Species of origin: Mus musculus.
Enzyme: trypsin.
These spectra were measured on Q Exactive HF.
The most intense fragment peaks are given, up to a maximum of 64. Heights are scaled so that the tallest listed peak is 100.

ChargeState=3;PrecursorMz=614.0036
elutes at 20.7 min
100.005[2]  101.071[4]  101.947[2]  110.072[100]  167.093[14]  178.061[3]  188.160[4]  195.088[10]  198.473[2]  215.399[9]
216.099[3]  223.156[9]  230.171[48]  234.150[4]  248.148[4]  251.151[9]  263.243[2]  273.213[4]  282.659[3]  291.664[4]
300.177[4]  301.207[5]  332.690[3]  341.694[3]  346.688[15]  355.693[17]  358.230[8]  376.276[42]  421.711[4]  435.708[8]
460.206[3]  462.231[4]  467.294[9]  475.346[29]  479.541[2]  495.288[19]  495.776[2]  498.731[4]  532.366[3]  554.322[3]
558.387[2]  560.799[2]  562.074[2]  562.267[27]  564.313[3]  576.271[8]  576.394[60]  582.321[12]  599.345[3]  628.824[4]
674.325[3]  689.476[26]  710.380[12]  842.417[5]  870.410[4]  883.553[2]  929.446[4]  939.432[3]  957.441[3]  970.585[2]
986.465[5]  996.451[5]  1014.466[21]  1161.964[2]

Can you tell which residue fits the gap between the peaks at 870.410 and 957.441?
Gap 87.031: serine (S), residue mass 87.032.

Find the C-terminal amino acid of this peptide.
Lysine, symbol K.

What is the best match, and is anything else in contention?
[TMT6plex]-AGHSQC[Carbamidomethyl]SGHLTVK[TMT6plex]
Posterior probability: 0.99

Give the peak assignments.
101.071 immonium Q, 110.072 immonium H, 167.093 internal GH-CO, 195.088 internal GH, 216.099 internal SQ, 223.156 internal HL-CO, 230.171 intact tag, 248.148 b(3)^2, 251.151 internal HL, 273.213 a(1), 282.659 b(4)-H2O^2, 291.664 b(4)^2, 301.207 b(1), 346.688 b(5)-H2O^2, 355.693 b(5)^2, 358.230 b(2), 376.276 y(1), 435.708 b(6)^2, 467.294 a(3), 475.346 y(2), 495.288 b(3), 498.731 b(8)-H2O^2, 554.322 a(4), 558.387 y(3)-H2O, 564.313 b(4)-H2O, 576.271 b(9)^2, 576.394 y(3), 582.321 b(4), 674.325 b(11)-H2O^2, 689.476 y(4), 710.380 b(5), 842.417 a(6), 870.410 b(6), 883.553 y(6), 929.446 a(7), 939.432 b(7)-H2O, 957.441 b(7), 970.585 y(7), 986.465 a(8), 996.451 b(8)-H2O, 1014.466 b(8)